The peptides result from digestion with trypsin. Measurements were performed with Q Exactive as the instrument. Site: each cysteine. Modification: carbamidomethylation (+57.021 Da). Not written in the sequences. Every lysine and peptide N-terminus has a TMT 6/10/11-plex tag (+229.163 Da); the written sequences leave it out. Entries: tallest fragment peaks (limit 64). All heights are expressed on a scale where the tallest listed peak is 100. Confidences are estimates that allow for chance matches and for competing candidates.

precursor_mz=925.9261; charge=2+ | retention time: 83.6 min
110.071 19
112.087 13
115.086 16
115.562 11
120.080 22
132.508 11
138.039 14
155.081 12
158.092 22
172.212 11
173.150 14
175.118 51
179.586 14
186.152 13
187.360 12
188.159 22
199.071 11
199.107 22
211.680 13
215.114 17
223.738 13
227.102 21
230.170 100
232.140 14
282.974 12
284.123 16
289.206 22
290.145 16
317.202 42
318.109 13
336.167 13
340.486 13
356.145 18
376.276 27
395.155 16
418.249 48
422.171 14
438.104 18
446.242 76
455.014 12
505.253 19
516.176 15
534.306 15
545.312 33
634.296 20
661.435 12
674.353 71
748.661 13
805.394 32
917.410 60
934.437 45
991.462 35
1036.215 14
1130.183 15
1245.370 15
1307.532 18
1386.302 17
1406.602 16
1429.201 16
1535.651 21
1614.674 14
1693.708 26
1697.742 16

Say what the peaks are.
Imm-R-NH3 = 112.09; int. GP = 155.08; y1-NH3 = 158.09; y1 = 175.12; int. PE-CO = 199.11; y2-NH3 = 215.11; int. PE = 227.10; whole tag = 230.17; y2 = 232.14; int. EGP = 284.12; a1 = 289.21; b1 = 317.20; int. MEG = 318.11; int. PEE = 356.15; a2 = 418.25; b2 = 446.24; y4 = 505.25; int. PEEC = 516.18; b3 = 545.31; y5 = 634.30; b4 = 674.35; b5 = 805.39; y8 = 917.41; b6 = 934.44; b7 = 991.46

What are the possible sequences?
SEVEMEGPEECLGR
Reliability: 99%

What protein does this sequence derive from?
Bromodomain adjacent to zinc finger domain protein 2A (BAZ2A, Q9UIF9), residues 1027 to 1040.

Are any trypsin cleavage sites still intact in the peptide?
None.

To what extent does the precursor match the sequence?
m/z calculated: 925.9267. Resulting error: -0.7 ppm.

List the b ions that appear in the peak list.
b1, b2, b3, b4, b5, b6 and b7.